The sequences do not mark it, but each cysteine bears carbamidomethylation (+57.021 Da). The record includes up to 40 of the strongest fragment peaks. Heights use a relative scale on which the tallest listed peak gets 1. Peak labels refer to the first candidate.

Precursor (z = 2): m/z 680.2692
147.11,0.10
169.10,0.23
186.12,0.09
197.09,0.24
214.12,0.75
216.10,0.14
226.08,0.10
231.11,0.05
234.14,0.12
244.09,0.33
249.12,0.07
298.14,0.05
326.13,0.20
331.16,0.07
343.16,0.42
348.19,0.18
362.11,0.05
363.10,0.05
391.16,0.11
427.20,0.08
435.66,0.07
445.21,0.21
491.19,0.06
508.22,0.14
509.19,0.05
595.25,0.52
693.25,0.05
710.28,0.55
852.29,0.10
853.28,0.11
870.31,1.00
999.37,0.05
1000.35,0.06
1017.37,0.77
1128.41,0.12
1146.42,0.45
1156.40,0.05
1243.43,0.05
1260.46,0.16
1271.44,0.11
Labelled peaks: 147.11 = y1, 234.14 = y2, 348.19 = y3, 508.22 = y4, 595.25 = y5, 710.28 = y6, 870.31 = y7, 435.66 = y7++, 1017.37 = y8, 1146.42 = y9, 1260.46 = y10, 214.12 = b2, 343.16 = b3, 331.16 = y3-NH3, 491.19 = y4-NH3, 693.25 = y6-NH3, 852.29 = y7-H2O, 853.28 = y7-NH3, 999.37 = y8-H2O, 1000.35 = y8-NH3, 1128.41 = y9-H2O, 1243.43 = y10-NH3, 197.09 = b2-NH3, 326.13 = b3-NH3, 186.12 = a2, 216.10 = internal NE-CO, 226.08 = internal NE-H2O, 244.09 = internal NE, 362.11 = internal SCN, 363.10 = internal CDS, 391.16 = internal NEF
Interpretation: VNEFCDSCNSK (prob. 99%)
Mods: only the fixed ones | Molecular formula: C53H82N16O22S2 | Precursor error: +0.5 ppm | Cleavages seen: 10 of 10 | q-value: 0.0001 | Observed mass: 1358.524 Da

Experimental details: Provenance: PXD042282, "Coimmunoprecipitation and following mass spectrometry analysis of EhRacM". The sample material stems from Entamoeba histolytica HM-1:IMSS. Sample conditions: strain: HM-1:IMSS; material: trophozoites; genotype: empty vector (pEhEx-HA mock); treatment: DSP crosslinking; medium: BIS medium; extract: anti-HA co-immunoprecipitation eluate. The protease here was trypsin. The mass spectrometer used for acquisition was Orbitrap Fusion Lumos.